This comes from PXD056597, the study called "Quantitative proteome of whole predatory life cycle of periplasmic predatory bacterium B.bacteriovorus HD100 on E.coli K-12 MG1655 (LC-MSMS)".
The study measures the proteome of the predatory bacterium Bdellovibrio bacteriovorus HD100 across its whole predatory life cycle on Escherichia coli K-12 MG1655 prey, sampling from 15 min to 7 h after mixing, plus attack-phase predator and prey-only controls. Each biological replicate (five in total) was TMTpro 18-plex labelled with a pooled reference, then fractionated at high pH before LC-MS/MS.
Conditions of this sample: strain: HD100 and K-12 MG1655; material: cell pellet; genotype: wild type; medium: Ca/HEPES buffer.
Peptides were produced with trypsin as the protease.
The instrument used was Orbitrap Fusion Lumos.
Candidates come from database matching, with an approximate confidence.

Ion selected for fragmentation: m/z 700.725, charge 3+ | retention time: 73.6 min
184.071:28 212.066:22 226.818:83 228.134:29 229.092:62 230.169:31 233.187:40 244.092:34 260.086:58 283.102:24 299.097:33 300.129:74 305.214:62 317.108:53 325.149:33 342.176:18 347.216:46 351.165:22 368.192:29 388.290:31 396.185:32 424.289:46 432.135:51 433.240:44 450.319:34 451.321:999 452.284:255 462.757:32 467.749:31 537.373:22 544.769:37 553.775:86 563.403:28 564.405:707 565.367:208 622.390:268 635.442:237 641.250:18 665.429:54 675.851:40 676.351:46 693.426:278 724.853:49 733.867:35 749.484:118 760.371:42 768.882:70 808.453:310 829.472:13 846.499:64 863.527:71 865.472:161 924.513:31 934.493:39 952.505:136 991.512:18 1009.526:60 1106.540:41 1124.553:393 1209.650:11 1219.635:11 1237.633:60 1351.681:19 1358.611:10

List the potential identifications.
(tmtpro)-FLGADGSGDLNNAIK(tmtpro)
Probability correct: 99%

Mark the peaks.
int LN 228.134, int NN 229.092, int GAD 244.092, int DGS 260.086, int NNA 300.129, intact tag 305.214, int DGSG 317.108, int LNN 342.176, a1 424.289, y1 451.321, b1 452.284, a2 537.373, y2 564.405, b2 565.367, b3 622.390, y3 635.442, a4 665.429, b4 693.426, y4 749.484, b5 808.453, y5-17 846.499, y5 863.527, b6 865.472, a7 924.513, b7-18 934.493, b7 952.505, b8-18 991.512, b8 1009.526, b9-18 1106.540, b9 1124.553, a10 1209.650, b10-18 1219.635, b10 1237.633, b11 1351.681

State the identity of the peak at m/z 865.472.
The peak at m/z 865.472 belongs to b6, i.e. the first 6 residues (FLGADG), charge 1+.